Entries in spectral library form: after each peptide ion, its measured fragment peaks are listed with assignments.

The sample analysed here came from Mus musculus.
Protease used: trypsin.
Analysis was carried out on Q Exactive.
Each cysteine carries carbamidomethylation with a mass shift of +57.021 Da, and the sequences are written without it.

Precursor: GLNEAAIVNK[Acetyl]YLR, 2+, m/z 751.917
102.055   2 [immonium E]
102.980   1
110.071   2
120.081   3
127.086   2
129.102   15
136.076   1 [immonium Y]
143.118   11 [a2]
147.113   1
171.112   7 [b2]
173.091   1 [internal-EA-CO]
173.128   1
175.119   12 [y1]
183.080   2
185.128   2 [internal-AI]
197.128   1
201.086   2 [internal-EA]
214.678   3
214.689   3
215.139   1
216.097   3 [internal-NE-CO]
226.082   6 [internal-NE-H2O]
228.133   1 [internal-LN]
228.170   2
244.092   18 [internal-NE]
254.149   2
263.633   1
285.155   13 [b3]
288.203   4 [y2]
297.118   5 [internal-NEA-H2O]
310.187   1
311.172   2
315.129   15 [internal-NEA]
325.186   2
355.123   3
372.153   1
384.223   2 [internal-VNK[Acetyl]]
386.167   2 [internal-NEAA]
386.200   1 [a4]
414.197   5 [b4]
434.239   2 [y3-NH3]
440.213   5
450.198   3
451.263   7 [y3]
467.224   1 [b5-H2O]
485.239   2 [b5]
511.249   8
539.244   3 [b6-NH3]
556.272   8 [b6]
621.371   7 [y4]
624.332   2
708.330   2
735.413   38 [y5]
807.495   2
834.481   74 [y6]
935.891   2
942.468   2
947.564   62 [y7]
1005.591   3
1018.602   100 [y8]
1088.577   3
1089.639   67 [y9]
1130.592   3
1218.682   12 [y10]
Confidence: 0.99

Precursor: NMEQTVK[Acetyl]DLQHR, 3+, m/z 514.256
102.055   13 [immonium E]
104.053   14 [immonium M]
110.071   4 [immonium H]
126.091   32 [immonium K(ac)-NH3]
129.066   4
129.102   19
134.500   3
136.075   4
147.113   4
153.065   19
159.058   5
170.092   66
170.302   3
171.076   12
173.128   7
175.118   32 [y1]
201.069   4
212.103   3
214.579   5
214.601   3
218.095   40 [a2]
218.149   3
219.079   4
229.064   6 [b2-NH3]
229.154   14
233.095   3
240.097   16 [internal-EQ-H2O]
241.081   4
246.090   14 [b2]
258.108   6 [internal-EQ]
281.456   3
286.138   7 [internal-K[Acetyl]D]
307.112   3
312.177   32 [y2]
341.079   11
341.144   15
357.185   3
375.131   4 [b3]
377.132   3
394.209   4
419.729   25 [y6 2+]
422.201   6
440.235   20 [y3]
465.952   6
469.262   5 [y7 2+]
492.227   5
519.787   17 [y8 2+]
553.321   45 [y4]
583.816   5 [y9 2+]
630.825   5
651.322   6 [y5-NH3]
668.347   97 [y5]
743.718   4
821.426   4 [y6-NH3]
838.451   100 [y6]
900.523   5
937.522   48 [y7]
962.935   5
1038.564   30 [y8]
1046.920   6
1148.613   47 [y9-H2O]
1246.557   5
1277.656   36 [y10-H2O]
1436.689   18
Confidence: 0.99

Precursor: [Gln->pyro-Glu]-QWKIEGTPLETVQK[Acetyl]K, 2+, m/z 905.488
121.735   1
126.091   16 [immonium K(ac)-NH3]
129.102   73 [y1-H2O]
130.086   2 [y1-NH3]
134.511   1
147.112   2 [y1]
174.101   1
183.086   1
185.128   1
213.123   1
217.888   1
241.858   1
281.162   1
299.170   2 [internal-QK[Acetyl]]
317.218   23 [y2]
340.184   2 [internal-PLE]
371.228   1 [internal-KIE]
423.224   2
426.213   12 [b3]
427.265   9 [y3-H2O]
428.249   9 [y3-NH3]
445.276   13 [y3]
511.299   7 [a4]
521.286   18 [b4-H2O]
537.245   7
539.297   49 [b4]
544.345   8 [y4]
555.255   2
566.254   2
579.630   1
640.351   2
645.392   19 [y5]
668.343   16 [b5]
679.343   1
680.364   2
685.384   2
695.312   3
725.365   3 [b6]
774.432   7 [y6]
808.399   13 [b7-H2O]
820.457   2
826.409   4 [b7]
967.541   2 [y8-NH3]
984.570   100 [y8]
1018.534   2 [b9-H2O]
1085.617   14 [y9]
1124.630   3 [y10-H2O]
1132.640   2
1132.805   2
1142.639   46 [y10]
1253.672   16 [y11-H2O]
1271.682   48 [y11]
1285.905   2
1348.719   2
1384.768   19 [y12]
1493.753   4 [b13]
1510.782   9
1511.850   4
1616.000   2
1791.964   16
1809.974   51 [parent]
Confidence: 0.99

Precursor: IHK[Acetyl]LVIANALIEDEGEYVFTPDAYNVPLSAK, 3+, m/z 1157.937
120.081   4 [immonium F]
129.102   3 [y1-H2O]
136.076   8 [immonium Y]
147.113   3 [y1]
186.087   4 [internal-AN]
187.071   4 [internal-EG]
213.087   2 [internal-PD]
218.150   3 [y2]
235.144   3 [internal-YV-CO]
245.076   4 [internal-ED]
249.123   3 [internal-FT]
251.150   6 [b2]
257.124   4 [internal-ANA]
263.139   3 [internal-YV]
284.123   4 [internal-PDA]
298.176   3 [internal-PLS]
302.097   2 [internal-DEG]
305.181   8 [y3]
305.648   2
350.134   4 [internal-GEY]
358.161   3 [internal-IED]
369.213   1 [internal-PLSA]
370.208   5 [internal-IANA]
413.130   3
418.266   1 [y4]
421.255   12 [b3]
431.140   3 [internal-EDEG]
449.250   1
483.292   3
497.308   3 [y5-H2O]
515.318   86 [y5]
520.324   3 [internal-HK[Acetyl]LV]
534.339   8 [b4]
560.184   6
561.229   4 [internal-PDAYN]
597.334   4
605.411   3 [a5]
614.387   8 [y6]
632.301   3
633.406   23 [b5]
643.268   2
660.297   16 [internal-PDAYNV]
673.266   2
728.426   8 [y7]
746.491   18 [b6]
761.345   3
817.529   9 [b7]
891.489   8 [y8]
908.413   2
931.575   7 [b8]
962.529   11 [y9]
1002.608   47 [b9]
1077.555   4 [y10]
1115.691   36 [b10]
1174.608   100 [y11]
1228.775   23 [b11]
1275.655   35 [y12]
1357.819   6 [b12]
1404.722   2 [y13-H2O]
1422.721   43 [y13]
1472.848   3 [b13]
1521.791   10 [y14]
1770.920   2 [b16-NH3]
1787.955   9 [b16]
Confidence: 0.99